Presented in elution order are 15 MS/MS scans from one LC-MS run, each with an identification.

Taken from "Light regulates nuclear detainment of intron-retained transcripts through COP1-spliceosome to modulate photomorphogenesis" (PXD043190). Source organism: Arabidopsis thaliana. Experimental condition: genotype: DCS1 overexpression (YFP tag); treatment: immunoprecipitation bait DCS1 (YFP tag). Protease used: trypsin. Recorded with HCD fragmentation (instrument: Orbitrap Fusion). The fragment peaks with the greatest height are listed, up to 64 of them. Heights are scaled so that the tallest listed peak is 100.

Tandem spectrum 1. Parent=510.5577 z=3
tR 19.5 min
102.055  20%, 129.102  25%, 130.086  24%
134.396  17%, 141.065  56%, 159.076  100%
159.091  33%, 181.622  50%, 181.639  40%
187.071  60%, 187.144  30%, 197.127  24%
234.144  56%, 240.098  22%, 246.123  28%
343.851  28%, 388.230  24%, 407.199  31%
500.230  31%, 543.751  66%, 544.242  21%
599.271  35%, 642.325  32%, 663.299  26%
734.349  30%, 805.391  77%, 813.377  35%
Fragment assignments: 102.055 imm(E); 129.102 y1-H2O; 130.086 y1-NH3; 159.076 a2; 159.091 imm(W); 187.071 b2; 234.144 y2; 407.199 y8++; 500.230 y9++; 543.751 y10++; 599.271 y11-NH3++; 642.325 y6; 663.299 y12-H2O++; 813.377 y8
Top candidate: GEEQSWGNHAAESK [fairly high]
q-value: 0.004
Cleavage: one end was not made by the enzyme

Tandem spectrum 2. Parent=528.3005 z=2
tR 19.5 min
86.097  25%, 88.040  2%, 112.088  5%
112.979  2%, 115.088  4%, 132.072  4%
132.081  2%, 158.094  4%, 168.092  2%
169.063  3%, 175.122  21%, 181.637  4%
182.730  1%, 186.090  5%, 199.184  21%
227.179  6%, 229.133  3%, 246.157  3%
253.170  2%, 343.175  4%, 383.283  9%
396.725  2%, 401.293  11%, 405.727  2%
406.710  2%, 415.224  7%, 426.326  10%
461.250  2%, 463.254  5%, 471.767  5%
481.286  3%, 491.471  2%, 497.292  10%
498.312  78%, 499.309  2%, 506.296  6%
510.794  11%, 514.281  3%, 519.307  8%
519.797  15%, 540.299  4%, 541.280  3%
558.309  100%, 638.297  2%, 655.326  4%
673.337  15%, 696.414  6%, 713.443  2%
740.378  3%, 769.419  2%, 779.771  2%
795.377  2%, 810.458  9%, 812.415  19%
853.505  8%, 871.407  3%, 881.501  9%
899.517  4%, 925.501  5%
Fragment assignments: 86.097 imm(L/I); 88.040 imm(D); 112.088 imm(R-NH3); 158.094 y1-NH3; 175.122 y1; 186.090 int. NA; 199.184 a2; 227.179 b2; 229.133 y2-NH3; 246.157 y2; 343.175 y3-NH3; 383.283 b3; 396.725 b7-H2O++; 406.710 y7-NH3++; 415.224 y7++; 461.250 y4; 463.254 y8-NH3++; 471.767 y8++; 481.286 b4-NH3; 498.312 b4; 519.307 p-H2O++; 519.797 p-NH3++; 540.299 y5-H2O; 541.280 y5-NH3; 558.309 y5; 655.326 y6-H2O; 673.337 y6; 696.414 b6; 810.458 b7; 812.415 y7-NH3; 853.505 a8; 881.501 b8; 925.501 y8-NH3
Top candidate: LIRDPTNAR [high]
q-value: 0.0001
Cleavage: one end was not made by the enzyme

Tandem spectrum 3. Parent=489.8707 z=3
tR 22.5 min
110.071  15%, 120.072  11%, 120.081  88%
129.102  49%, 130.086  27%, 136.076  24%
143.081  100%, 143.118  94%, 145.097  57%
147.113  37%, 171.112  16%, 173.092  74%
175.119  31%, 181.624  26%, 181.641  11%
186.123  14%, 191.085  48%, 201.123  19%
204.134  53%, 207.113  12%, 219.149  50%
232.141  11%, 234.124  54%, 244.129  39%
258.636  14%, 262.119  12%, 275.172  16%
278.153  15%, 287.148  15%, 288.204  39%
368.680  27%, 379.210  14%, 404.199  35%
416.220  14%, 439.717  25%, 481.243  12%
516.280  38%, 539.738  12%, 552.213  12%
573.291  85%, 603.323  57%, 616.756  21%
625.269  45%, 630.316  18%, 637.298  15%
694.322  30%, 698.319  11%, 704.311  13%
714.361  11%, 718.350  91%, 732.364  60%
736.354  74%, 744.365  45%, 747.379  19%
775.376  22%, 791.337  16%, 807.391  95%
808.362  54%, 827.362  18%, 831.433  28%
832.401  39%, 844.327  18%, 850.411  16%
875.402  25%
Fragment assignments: 110.071 imm(H); 129.102 y1-H2O; 130.086 y1-NH3; 136.076 imm(Y); 147.113 y1; 186.123 y2-H2O; 191.085 a2; 204.134 y2; 275.172 y3; 539.738 y9++; 616.756 y11-NH3++; 625.269 y11++; 698.319 y6; 827.362 y7
Top candidate: SMGNNHEYEMAGK [fairly high]
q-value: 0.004
Cleavage: one end was not made by the enzyme

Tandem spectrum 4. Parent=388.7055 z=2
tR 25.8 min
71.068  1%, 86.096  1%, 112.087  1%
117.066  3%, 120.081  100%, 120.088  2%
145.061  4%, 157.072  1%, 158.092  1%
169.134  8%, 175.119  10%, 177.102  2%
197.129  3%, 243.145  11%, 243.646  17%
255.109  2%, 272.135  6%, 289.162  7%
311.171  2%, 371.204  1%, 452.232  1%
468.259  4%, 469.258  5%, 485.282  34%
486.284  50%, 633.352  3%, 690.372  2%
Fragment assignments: 112.087 imm(R-NH3); 117.066 a2; 120.081 imm(F); 145.061 b2; 158.092 y1-NH3; 169.134 int. PV-CO; 175.119 y1; 197.129 int. PV; 243.145 y4++; 272.135 y2-NH3; 289.162 y2; 311.171 int. PVN; 371.204 y3-NH3; 468.259 y4-NH3; 485.282 y4
Top candidate: SGFPVNR [fairly high]
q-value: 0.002
Cleavage: one end was not made by the enzyme

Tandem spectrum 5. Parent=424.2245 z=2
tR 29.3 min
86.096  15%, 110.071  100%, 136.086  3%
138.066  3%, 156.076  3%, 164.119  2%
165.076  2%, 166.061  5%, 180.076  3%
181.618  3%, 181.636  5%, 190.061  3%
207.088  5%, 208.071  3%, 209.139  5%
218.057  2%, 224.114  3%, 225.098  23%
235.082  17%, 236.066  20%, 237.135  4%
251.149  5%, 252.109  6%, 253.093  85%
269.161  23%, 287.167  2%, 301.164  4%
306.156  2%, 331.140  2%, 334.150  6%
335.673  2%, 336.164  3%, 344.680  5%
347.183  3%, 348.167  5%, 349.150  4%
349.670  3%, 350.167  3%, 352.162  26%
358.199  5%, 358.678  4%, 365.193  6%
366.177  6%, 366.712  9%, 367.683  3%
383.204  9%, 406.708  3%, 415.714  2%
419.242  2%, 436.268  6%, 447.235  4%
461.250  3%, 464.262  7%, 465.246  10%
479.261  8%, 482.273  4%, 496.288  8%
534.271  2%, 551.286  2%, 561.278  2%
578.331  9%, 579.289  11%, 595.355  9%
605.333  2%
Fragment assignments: 86.096 imm(L/I); 110.071 imm(H); 209.139 int. HV-CO; 224.114 int. NH-CO; 225.098 a2; 235.082 b2-H2O; 237.135 int. HV; 251.149 y2-H2O; 252.109 int. NH; 253.093 b2; 269.161 y2; 334.150 b3-H2O; 349.670 b6-H2O++; 350.167 b6-NH3++; 352.162 b3; 358.199 y6-NH3++; 358.678 b6++; 365.193 y3-H2O; 366.177 y3-NH3; 366.712 y6++; 383.204 y3; 415.714 p-NH3++; 447.235 b4-H2O; 464.262 int. HVLN; 465.246 b4; 479.261 y4-NH3; 496.288 y4; 561.278 b5-H2O; 578.331 y5-NH3; 579.289 b5; 595.355 y5
Top candidate: DHVLNHL [high]
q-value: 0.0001
Cleavage: one end was not made by the enzyme

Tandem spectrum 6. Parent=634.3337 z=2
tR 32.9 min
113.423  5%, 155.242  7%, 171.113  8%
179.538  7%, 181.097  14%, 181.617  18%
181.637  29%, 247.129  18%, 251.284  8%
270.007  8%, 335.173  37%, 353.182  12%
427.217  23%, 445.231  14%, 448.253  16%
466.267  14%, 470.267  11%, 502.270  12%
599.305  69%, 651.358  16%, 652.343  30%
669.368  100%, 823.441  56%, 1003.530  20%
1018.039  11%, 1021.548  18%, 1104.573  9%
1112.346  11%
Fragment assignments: 247.129 y2; 353.182 int. PGPT; 427.217 y4-H2O; 445.231 y4; 466.267 int. PGPTL; 470.267 b5; 502.270 b11-H2O++; 599.305 y6; 651.358 b7-H2O; 652.343 b7-NH3; 669.368 b7; 823.441 b9; 1003.530 b11-H2O; 1021.548 b11
Top candidate: KGVQGAQPGPTLD [fairly high]
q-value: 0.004
Cleavage: one end was not made by the enzyme

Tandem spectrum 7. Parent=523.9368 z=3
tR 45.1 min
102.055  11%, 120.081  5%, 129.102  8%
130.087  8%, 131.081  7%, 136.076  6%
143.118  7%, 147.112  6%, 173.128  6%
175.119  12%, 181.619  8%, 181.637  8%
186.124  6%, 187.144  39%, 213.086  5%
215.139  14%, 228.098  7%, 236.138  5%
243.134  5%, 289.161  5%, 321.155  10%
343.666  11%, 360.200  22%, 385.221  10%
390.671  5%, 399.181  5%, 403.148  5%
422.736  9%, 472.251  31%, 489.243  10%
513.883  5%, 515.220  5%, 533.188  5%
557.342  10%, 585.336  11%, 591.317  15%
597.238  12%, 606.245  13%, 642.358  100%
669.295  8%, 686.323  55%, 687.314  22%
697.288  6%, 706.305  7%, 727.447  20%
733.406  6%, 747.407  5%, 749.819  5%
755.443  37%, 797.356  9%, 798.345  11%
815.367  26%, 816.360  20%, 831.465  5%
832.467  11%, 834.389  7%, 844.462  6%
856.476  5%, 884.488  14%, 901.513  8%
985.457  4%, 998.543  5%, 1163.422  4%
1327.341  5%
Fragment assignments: 102.055 imm(E); 175.119 y1; 213.086 int. T[Dehydrated]E; 215.139 int. LE-CO; 243.134 int. LE; 289.161 y2; 343.666 y6++; 360.200 y3; 385.221 b3; 399.181 y7-H2O++; 472.251 b4; 489.243 y4; 557.342 a5; 585.336 b5; 642.358 b6; 669.295 y6-NH3; 686.323 y6; 727.447 a7; 755.443 b7; 797.356 y7-H2O; 798.345 y7-NH3; 815.367 y7; 884.488 b8
Top candidate: RLDSIGLENT[Dehydrated]EANR [fairly high]
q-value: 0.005

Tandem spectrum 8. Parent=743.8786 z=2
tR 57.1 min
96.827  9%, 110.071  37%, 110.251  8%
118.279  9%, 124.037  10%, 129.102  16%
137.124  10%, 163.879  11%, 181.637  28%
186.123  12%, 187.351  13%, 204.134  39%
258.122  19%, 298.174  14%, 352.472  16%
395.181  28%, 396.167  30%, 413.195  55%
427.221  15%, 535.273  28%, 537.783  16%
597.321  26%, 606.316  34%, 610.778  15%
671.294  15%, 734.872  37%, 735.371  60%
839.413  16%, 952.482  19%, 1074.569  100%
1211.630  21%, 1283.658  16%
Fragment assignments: 110.071 imm(H); 129.102 y1-H2O; 186.123 y2-H2O; 204.134 y2; 258.122 b2-H2O; 395.181 b3-H2O; 396.167 b3-NH3; 413.195 b3; 427.221 int. PESI; 535.273 y5; 537.783 y10++; 597.321 y11-H2O++; 606.316 y11++; 734.872 p-H2O++; 735.371 p-NH3++; 839.413 b7; 952.482 b8; 1074.569 y10; 1211.630 y11
Top candidate: QFHPESIITTEGK [fairly high]
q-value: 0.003
Cleavage: one end was not made by the enzyme

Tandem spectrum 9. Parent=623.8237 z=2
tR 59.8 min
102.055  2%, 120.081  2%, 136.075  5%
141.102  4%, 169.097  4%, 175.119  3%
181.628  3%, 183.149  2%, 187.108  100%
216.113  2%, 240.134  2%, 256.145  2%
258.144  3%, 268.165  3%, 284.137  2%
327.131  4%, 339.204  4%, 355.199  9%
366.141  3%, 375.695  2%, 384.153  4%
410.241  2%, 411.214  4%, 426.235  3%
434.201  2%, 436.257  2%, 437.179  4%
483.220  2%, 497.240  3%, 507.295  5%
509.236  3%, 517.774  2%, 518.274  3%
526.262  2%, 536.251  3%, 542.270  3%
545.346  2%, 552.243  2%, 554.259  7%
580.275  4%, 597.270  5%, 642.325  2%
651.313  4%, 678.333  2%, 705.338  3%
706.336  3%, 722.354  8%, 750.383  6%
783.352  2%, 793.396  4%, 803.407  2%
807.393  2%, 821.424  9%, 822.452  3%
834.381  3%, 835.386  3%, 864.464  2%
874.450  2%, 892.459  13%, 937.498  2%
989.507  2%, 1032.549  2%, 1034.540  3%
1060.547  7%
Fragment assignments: 169.097 y2-H2O; 187.108 y2; 240.134 y3-H2O; 258.144 y3; 268.165 int. VAP; 327.131 int. PGGD; 339.204 int. APVA; 355.199 y4; 366.141 b5-H2O; 384.153 b5; 426.235 y5; 436.257 int. PVAAP; 483.220 b6; 497.240 int. PGGDVA; 507.295 int. PVAAPA; 526.262 a7; 536.251 b7-H2O; 554.259 b7; 651.313 b8; 750.383 b9; 803.407 b10-H2O; 821.424 b10; 864.464 a11; 874.450 b11-H2O; 892.459 b11; 989.507 b12; 1032.549 a13; 1060.547 b13
Top candidate: GPGGDVAPVAAPAPA [high]
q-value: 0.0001
Cleavage: one end was not made by the enzyme

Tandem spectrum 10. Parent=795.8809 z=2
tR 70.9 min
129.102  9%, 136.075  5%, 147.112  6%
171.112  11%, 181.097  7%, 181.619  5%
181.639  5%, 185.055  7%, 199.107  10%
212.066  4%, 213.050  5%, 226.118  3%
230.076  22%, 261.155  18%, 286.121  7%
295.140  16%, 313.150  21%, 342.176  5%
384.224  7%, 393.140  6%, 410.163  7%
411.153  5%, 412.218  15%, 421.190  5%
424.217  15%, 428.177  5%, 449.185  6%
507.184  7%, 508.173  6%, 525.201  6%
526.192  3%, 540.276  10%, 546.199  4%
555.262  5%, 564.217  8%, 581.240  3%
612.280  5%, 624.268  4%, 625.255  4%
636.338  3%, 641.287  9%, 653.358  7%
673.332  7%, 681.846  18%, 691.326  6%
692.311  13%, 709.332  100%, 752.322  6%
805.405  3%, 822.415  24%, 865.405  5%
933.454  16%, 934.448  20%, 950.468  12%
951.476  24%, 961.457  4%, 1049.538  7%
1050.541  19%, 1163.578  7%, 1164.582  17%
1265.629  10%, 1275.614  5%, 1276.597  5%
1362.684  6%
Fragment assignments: 129.102 y1-H2O; 136.075 imm(Y); 147.112 y1; 171.112 int. PT-CO; 181.097 int. PT-H2O; 199.107 int. PT; 212.066 b2-H2O; 213.050 b2-NH3; 230.076 b2; 261.155 y2; 286.121 int. PGM; 295.140 int. NPT-H2O; 313.150 int. NPT; 342.176 int. NVQ; 410.163 b4-H2O; 411.153 b4-NH3; 412.218 int. PTNV; 424.217 y3; 428.177 b4; 449.185 int. PGMY; 540.276 int. PTNVQ; 555.262 y4; 612.280 y5; 641.287 b6; 653.358 int. PTNVQL; 692.311 y6-NH3; 709.332 y6; 752.322 b7-NH3; 822.415 y7; 865.405 b8-NH3; 933.454 y8-NH3; 950.468 y8; 1049.538 y9; 1163.578 y10
Top candidate: DNPTNVQLPGMYNK [high]
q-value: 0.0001
Cleavage: one end was not made by the enzyme

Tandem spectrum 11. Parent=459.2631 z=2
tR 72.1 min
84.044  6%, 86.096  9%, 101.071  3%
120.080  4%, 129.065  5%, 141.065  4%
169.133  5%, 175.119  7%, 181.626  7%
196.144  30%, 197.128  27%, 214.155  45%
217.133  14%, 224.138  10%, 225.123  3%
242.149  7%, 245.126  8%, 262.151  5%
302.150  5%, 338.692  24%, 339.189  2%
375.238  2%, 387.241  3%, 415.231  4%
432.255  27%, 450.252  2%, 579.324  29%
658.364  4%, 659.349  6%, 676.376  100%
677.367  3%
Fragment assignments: 84.044 imm(Q-NH3); 86.096 imm(L/I); 101.071 a1; 120.080 imm(F); 175.119 y1; 214.155 a2; 224.138 b2-H2O; 225.123 b2-NH3; 242.149 b2; 245.126 y2-NH3; 262.151 y2; 302.150 int. PFG; 338.692 y6++; 375.238 y3; 415.231 y4-NH3; 432.255 y4; 579.324 y5; 658.364 y6-H2O; 659.349 y6-NH3; 676.376 y6
Top candidate: QLPFGLSR [high]
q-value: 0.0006
Protein: Fe-S cluster assembly factor HCF101, chloroplastic (HCF101, Q6STH5)
Protein's organism: Arabidopsis thaliana
Cleavage: one end was not made by the enzyme

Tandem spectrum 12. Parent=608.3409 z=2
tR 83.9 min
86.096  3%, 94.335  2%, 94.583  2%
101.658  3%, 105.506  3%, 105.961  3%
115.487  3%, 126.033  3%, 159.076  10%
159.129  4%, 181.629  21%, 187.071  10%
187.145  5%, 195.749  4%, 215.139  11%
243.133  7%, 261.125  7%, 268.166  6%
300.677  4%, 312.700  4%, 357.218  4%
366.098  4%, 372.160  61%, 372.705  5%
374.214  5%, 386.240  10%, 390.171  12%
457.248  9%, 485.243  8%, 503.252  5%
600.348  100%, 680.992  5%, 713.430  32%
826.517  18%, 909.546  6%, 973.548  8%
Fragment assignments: 86.096 imm(L/I); 159.076 int. AS; 215.139 a2; 243.133 b2; 261.125 int. IM[Oxidation]; 268.166 int. PIG; 300.677 y6++; 357.218 y7++; 372.160 b3-H2O; 374.214 int. IM[Oxidation]I; 390.171 b3; 485.243 b4-H2O; 503.252 b4; 600.348 y6; 713.430 y7; 826.517 y8; 909.546 y9-CH4SO; 973.548 y9
Top candidate: EIM[Oxidation]ILPIGASR [fairly high]
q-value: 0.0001
Cleavage: one end was not made by the enzyme

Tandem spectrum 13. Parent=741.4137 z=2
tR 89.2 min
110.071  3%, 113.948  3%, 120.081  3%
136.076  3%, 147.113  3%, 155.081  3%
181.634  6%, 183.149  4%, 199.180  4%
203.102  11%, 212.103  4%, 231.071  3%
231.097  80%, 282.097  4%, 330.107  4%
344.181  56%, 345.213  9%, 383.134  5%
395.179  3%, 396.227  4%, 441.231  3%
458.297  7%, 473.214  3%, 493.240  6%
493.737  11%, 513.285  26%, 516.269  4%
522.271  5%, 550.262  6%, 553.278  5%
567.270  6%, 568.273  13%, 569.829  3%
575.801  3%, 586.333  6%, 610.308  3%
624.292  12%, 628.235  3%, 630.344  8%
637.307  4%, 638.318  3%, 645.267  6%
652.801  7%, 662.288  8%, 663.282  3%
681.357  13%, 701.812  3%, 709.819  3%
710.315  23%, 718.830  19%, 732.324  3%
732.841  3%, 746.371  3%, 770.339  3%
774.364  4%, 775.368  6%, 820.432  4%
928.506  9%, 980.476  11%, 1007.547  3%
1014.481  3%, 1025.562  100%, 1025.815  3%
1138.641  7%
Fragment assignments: 147.113 y1; 155.081 int. PG; 203.102 a2; 231.097 b2; 344.181 b3; 345.213 y3; 458.297 y4; 513.285 y10++; 568.273 int. PGLQGD; 569.829 y11++; 630.344 y6; 928.506 y9; 1007.547 y10-H2O; 1025.562 y10; 1138.641 y11
Top candidate: TEIIPGLQGDLPTK [high]
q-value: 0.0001
Cleavage: one end was not made by the enzyme

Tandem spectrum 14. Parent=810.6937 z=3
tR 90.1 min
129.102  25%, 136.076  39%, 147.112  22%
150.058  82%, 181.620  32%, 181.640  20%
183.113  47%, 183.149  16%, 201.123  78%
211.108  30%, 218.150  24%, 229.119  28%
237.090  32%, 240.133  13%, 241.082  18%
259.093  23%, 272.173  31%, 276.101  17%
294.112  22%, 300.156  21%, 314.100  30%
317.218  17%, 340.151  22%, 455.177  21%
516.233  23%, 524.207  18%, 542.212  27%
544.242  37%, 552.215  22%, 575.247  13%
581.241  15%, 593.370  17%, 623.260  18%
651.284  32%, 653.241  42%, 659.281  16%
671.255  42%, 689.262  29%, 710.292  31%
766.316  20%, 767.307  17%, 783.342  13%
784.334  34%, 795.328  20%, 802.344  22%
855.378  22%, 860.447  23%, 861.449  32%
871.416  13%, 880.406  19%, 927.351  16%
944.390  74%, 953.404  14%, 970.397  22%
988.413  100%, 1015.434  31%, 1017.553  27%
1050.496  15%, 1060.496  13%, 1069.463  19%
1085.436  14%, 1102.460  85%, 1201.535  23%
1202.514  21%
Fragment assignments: 150.058 y1; 201.123 a2; 211.108 b2-H2O; 229.119 b2; 237.090 y2; 276.101 y3-H2O; 294.112 y3; 300.156 int. LAD; 340.151 b3-H2O; 455.177 b4-H2O; 542.212 b5-H2O; 659.281 y6; 671.255 b6-H2O; 689.262 b6; 784.334 b7-H2O; 802.344 b7; 855.378 b8-H2O; 871.416 y18++; 927.351 y9-NH3; 944.390 y9; 970.397 b9-H2O; 988.413 b9; 1015.434 y10; 1069.463 b10-H2O; 1085.436 y11-NH3; 1102.460 y11; 1201.535 y12
Top candidate: EVEDSELADVAAVSAGNNHEVGSM [high]
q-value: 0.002
Cleavage: one end was not made by the enzyme

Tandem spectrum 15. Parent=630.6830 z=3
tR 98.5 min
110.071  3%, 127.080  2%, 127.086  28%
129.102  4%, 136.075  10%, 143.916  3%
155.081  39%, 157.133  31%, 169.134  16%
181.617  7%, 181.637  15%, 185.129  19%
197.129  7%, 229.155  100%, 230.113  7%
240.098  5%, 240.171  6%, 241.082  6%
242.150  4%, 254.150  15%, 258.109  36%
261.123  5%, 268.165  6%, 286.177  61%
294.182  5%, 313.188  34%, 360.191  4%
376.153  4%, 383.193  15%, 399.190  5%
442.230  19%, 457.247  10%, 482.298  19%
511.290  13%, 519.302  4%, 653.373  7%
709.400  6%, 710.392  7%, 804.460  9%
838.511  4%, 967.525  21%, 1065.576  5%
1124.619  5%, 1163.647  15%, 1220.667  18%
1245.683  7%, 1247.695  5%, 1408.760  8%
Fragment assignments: 127.086 int. PG-CO; 136.075 imm(Y); 155.081 int. PG; 157.133 a2; 169.134 int. PV-CO; 185.129 b2; 197.129 int. PV; 229.155 y2; 230.113 int. QE-CO; 240.098 int. QE-H2O; 242.150 int. LQ; 254.150 int. PVG; 258.109 int. QE; 261.123 int. YP; 268.165 y3-H2O; 286.177 y3; 294.182 int. PPV; 313.188 b3; 360.191 int. PVY; 383.193 int. PGLD; 442.230 b4; 457.247 int. PPVY; 482.298 y5; 511.290 int. PGLDK; 1163.647 y11-H2O; 1245.683 b12; 1408.760 b13
Top candidate: ALQEPGLDKPPVYPVGPL [fairly high]
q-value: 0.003
Cleavage: one end was not made by the enzyme